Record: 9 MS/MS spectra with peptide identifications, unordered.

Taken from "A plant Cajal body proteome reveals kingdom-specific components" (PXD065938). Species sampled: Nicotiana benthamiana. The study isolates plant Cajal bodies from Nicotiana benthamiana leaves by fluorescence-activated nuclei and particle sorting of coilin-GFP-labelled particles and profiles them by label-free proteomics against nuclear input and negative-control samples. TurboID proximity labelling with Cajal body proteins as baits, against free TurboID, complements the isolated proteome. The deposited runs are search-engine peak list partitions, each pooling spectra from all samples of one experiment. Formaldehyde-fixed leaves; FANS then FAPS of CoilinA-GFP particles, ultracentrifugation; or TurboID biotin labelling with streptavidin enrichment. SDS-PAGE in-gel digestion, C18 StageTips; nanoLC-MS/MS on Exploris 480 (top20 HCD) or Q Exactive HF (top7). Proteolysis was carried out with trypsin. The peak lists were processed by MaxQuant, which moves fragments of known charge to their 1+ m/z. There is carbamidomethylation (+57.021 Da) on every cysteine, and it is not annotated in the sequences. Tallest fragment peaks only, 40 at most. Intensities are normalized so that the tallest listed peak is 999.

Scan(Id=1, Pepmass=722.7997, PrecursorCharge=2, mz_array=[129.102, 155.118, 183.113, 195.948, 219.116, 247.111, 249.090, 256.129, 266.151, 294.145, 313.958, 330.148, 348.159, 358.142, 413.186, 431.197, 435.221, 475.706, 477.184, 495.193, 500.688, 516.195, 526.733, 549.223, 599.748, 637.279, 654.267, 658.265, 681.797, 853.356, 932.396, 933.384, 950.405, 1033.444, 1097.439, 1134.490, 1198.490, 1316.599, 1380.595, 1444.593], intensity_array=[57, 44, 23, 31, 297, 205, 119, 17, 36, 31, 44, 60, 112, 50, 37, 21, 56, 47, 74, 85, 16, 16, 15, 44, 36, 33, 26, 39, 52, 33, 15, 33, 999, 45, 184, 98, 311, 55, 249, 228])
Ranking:
1. M[+15.9949]VTM[+15.9949]PESSDSSNK (99%)
Ions assigned: 435.221 [y4]; 637.279 [y6]; 853.356 [y8]; 950.405 [y9]; 475.706 [y9^2]; 1097.439 [y10]; 549.223 [y10^2]; 1198.490 [y11]; 599.748 [y11^2]; 247.111 [b2]; 348.159 [b3]; 495.193 [b4]; 129.102 [y1-H2O]; 932.396 [y9-H2O]; 933.384 [y9-NH3]; 1033.444 [y10-CH4SO]; 1134.490 [y11-CH4SO]; 183.113 [b2-CH4SO]; 330.148 [b3-H2O]; 431.197 [b4-CH4SO]; 477.184 [b4-H2O]; 219.116 [a2]; 1444.593 [p]; 249.090 [int(TM[+15.9949])]; 516.195 [int(PESSD)]

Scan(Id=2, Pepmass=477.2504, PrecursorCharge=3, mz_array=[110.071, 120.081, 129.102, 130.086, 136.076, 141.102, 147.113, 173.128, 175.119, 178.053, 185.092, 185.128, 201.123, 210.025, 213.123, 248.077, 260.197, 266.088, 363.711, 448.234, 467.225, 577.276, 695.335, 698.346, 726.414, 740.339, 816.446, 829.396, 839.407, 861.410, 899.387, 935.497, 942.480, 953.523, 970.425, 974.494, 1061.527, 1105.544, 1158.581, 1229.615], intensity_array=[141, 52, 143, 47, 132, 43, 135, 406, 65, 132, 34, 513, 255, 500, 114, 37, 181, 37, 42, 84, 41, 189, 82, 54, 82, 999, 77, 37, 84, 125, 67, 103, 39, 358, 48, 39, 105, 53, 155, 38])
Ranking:
1. SIAPSIYGHEDIK (99%)
Ions assigned: 147.113 [y1]; 260.197 [y2]; 698.346 [y6]; 861.410 [y7]; 974.494 [y8]; 1061.527 [y9]; 1158.581 [y10]; 1229.615 [y11]; 201.123 [b2]; 129.102 [y1-H2O]; 130.086 [y1-NH3]; 173.128 [a2]; 110.071 [imm H]; 136.076 [imm Y]

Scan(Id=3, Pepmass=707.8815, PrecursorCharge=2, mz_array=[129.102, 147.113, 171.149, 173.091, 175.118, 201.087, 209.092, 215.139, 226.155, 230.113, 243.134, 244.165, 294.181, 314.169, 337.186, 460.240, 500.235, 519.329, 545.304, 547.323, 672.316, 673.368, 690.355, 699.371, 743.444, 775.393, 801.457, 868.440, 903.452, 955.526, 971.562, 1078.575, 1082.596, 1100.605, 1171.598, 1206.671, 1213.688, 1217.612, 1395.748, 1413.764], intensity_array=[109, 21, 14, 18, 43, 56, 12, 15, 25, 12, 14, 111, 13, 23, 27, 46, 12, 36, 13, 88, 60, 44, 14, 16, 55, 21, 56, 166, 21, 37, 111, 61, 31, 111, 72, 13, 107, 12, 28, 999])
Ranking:
1. [-17.0265]-QPKPLPVPDSEPK (99%)
Ions assigned: 147.113 [y1]; 244.165 [y2]; 460.240 [y4]; 672.316 [y6]; 868.440 [y8]; 1078.575 [y10]; 1206.671 [y11]; 209.092 [b2]; 337.186 [b3]; 547.323 [b5]; 743.444 [b7]; 955.526 [b9]; 1171.598 [b11]; 129.102 [y1-H2O]; 226.155 [y2-H2O]; 519.329 [a5]; 699.371 [p-NH3^2]; 294.181 [int(PVP)]

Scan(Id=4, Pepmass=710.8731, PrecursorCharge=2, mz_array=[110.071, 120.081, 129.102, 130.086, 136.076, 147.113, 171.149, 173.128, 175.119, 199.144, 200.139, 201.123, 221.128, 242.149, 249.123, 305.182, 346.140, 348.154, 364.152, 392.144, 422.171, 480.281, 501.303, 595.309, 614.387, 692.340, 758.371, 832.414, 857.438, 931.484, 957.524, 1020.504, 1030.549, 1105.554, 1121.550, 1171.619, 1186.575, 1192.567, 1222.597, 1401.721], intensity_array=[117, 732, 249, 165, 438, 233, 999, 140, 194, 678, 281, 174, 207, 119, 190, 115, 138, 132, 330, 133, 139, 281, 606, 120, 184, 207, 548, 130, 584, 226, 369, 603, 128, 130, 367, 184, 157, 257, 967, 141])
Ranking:
1. VVTTYVYDGLYK (99%)
Ions assigned: 147.113 [y1]; 480.281 [y4]; 595.309 [y5]; 758.371 [y6]; 857.438 [y7]; 1020.504 [y8]; 1121.550 [y9]; 1222.597 [y10]; 199.144 [b2]; 129.102 [y1-H2O]; 130.086 [y1-NH3]; 171.149 [a2]; 173.128 [int(VT-CO)]; 201.123 [int(VT)]; 136.076 [imm Y]

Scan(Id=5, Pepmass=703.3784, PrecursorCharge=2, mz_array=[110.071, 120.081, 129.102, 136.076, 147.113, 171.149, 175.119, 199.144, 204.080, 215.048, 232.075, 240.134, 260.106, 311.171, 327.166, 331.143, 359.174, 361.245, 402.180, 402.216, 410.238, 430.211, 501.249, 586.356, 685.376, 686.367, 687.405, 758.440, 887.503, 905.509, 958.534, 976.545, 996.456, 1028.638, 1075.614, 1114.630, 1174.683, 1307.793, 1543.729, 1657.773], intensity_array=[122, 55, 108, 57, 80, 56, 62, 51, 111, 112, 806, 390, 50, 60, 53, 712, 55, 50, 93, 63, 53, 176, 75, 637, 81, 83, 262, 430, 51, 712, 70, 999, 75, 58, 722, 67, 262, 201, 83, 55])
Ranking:
1. ACVVAFATPQTIK (99%)
Ions assigned: 147.113 [y1]; 361.245 [y3]; 586.356 [y5]; 687.405 [y6]; 758.440 [y7]; 905.509 [y8]; 976.545 [y9]; 1075.614 [y10]; 1174.683 [y11]; 232.075 [b2]; 331.143 [b3]; 430.211 [b4]; 501.249 [b5]; 129.102 [y1-H2O]; 887.503 [y8-H2O]; 958.534 [y9-H2O]; 204.080 [a2]; 402.216 [a4]; 171.149 [int(VV-CO)]; 199.144 [int(VV)]; 260.106 [int(CV)]; 327.166 [int(TPQ)]; 359.174 [int(CVV)]; 120.081 [imm F]

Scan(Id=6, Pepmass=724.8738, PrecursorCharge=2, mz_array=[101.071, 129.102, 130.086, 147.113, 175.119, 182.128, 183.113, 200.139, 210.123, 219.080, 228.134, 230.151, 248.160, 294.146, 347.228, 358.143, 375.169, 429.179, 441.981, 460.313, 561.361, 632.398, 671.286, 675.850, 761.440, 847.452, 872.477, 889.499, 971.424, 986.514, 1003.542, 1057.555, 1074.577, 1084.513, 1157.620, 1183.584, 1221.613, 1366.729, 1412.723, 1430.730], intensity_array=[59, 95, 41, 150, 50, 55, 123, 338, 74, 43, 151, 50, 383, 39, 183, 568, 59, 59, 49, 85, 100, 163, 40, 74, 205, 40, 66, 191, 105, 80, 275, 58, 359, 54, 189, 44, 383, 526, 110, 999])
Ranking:
1. QVM[+15.9949]ANQEATLVTK (99%)
Ions assigned: 147.113 [y1]; 248.160 [y2]; 347.228 [y3]; 460.313 [y4]; 561.361 [y5]; 632.398 [y6]; 761.440 [y7]; 889.499 [y8]; 1003.542 [y9]; 1074.577 [y10]; 1221.613 [y11]; 228.134 [b2]; 375.169 [b3]; 129.102 [y1-H2O]; 130.086 [y1-NH3]; 230.151 [y2-H2O]; 872.477 [y8-NH3]; 986.514 [y9-NH3]; 1057.555 [y10-NH3]; 1157.620 [y11-CH4SO]; 210.123 [b2-H2O]; 358.143 [b3-NH3]; 429.179 [b4-NH3]; 671.286 [b6-NH3]; 971.424 [b9-H2O]; 1084.513 [b10-H2O]; 1183.584 [b11-H2O]; 101.071 [a1]; 200.139 [a2]; 219.080 [int(M[+15.9949]A)]

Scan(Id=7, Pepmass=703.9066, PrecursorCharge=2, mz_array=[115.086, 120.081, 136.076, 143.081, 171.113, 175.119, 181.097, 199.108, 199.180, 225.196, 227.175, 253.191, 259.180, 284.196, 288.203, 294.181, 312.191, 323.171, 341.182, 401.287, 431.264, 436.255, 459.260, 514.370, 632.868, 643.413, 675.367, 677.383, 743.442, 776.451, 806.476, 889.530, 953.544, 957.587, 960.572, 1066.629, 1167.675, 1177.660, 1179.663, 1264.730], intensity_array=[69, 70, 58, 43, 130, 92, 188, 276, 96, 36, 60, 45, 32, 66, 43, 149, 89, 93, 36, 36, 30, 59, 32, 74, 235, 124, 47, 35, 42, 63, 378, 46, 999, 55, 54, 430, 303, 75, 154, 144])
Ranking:
1. AAPTIFYELLLR (99%)
Ions assigned: 175.119 [y1]; 288.203 [y2]; 401.287 [y3]; 514.370 [y4]; 643.413 [y5]; 806.476 [y6]; 953.544 [y7]; 1066.629 [y8]; 1167.675 [y9]; 1264.730 [y10]; 632.868 [y10^2]; 143.081 [b2]; 341.182 [b4]; 323.171 [b4-H2O]; 436.255 [b5-H2O]; 115.086 [a2]; 171.113 [int(PT-CO)]; 181.097 [int(PT-H2O)]; 199.108 [int(PT)]; 199.180 [int(LL-CO)]; 227.175 [int(LL)]; 294.181 [int(PTI-H2O)]; 312.191 [int(PTI)]; 459.260 [int(PTIF)]; 120.081 [imm F]; 136.076 [imm Y]

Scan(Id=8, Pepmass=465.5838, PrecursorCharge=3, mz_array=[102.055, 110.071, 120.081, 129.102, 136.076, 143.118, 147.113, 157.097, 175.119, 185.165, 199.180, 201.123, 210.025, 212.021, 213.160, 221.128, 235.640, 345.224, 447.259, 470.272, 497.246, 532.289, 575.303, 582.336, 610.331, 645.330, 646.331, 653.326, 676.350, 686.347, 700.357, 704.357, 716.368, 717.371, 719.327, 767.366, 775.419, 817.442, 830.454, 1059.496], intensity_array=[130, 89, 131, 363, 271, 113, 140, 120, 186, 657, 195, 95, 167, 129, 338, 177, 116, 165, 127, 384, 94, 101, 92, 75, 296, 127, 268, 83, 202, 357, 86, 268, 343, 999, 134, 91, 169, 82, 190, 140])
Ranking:
1. QRDPLVSEPPTR (90%)
Ions assigned: 175.119 [y1]; 470.272 [y4]; 235.640 [y4^2]; 686.347 [y6]; 497.246 [b4]; 610.331 [b5]; 582.336 [a5]; 102.055 [imm E]

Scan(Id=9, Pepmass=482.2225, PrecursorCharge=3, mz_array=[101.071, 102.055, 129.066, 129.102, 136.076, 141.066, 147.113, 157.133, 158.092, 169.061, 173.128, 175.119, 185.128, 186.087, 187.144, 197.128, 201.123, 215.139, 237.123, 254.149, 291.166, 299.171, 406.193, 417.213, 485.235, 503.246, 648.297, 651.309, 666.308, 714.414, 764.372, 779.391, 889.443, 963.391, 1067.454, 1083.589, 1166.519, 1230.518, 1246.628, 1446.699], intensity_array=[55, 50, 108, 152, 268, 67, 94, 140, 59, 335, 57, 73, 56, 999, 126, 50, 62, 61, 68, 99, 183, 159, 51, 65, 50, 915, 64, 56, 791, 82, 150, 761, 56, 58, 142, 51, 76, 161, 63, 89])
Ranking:
1. LTYSQNHYM[+15.9949]SGK (90%)
Ions assigned: 147.113 [y1]; 291.166 [y3]; 1067.454 [y9]; 1230.518 [y10]; 215.139 [b2]; 129.102 [y1-H2O]; 963.391 [y8-NH3]; 1166.519 [y10-CH4SO]; 197.128 [b2-H2O]; 187.144 [a2]; 101.071 [imm Q]; 136.076 [imm Y]